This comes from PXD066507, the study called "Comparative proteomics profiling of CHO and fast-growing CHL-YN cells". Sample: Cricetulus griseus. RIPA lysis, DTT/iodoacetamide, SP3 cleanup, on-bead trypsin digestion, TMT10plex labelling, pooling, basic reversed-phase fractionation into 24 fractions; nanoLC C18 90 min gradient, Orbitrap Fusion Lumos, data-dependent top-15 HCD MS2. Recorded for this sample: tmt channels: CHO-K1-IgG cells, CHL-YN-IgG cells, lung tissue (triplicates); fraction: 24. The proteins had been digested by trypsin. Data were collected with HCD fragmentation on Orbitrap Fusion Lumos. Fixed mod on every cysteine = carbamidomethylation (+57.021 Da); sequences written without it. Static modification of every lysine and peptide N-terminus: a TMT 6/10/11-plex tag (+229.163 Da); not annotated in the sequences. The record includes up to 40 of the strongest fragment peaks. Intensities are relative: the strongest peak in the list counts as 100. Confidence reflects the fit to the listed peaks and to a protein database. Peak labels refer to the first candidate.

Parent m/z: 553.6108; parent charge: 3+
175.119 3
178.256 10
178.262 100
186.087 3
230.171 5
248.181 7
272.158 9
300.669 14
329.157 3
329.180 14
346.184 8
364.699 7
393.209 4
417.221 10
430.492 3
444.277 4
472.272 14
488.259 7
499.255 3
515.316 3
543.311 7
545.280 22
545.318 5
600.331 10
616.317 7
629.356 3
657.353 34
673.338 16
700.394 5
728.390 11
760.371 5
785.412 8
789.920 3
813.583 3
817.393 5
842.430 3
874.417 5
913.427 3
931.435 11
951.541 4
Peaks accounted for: y1 +R (175.12), y4 +GGG (346.18), y5 +A (417.22), y6 +A (488.26), y7 +G (545.28), y8 +A (616.32), y9 +G (673.34), y10 +S (760.37), y11 +G (817.39), y12 +G (874.42), y13 +G (931.44), b4 (472.27), b5 +A (543.31), b6 +G (600.33), b7 +G (657.35), b8 +A (728.39), b9 +G (785.41), b10 +G (842.43), y4-17 (329.16), y13-18 (913.43), a4 (444.28), a5 (515.32), a7 (629.36), a8 (700.39), internal GGA (186.09), cleaved tag (230.17)
Best hit: GGGAAGGAGGGSGAGAAGGGR
ID confidence: confident, 99%
Molecular formula: C61[13C]4H108N25[15N]O25; Precursor mass error: +1.3 ppm; Explained intensity: 54%; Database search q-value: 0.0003; Organism: Cricetulus griseus; Observed mass: 1657.811 Da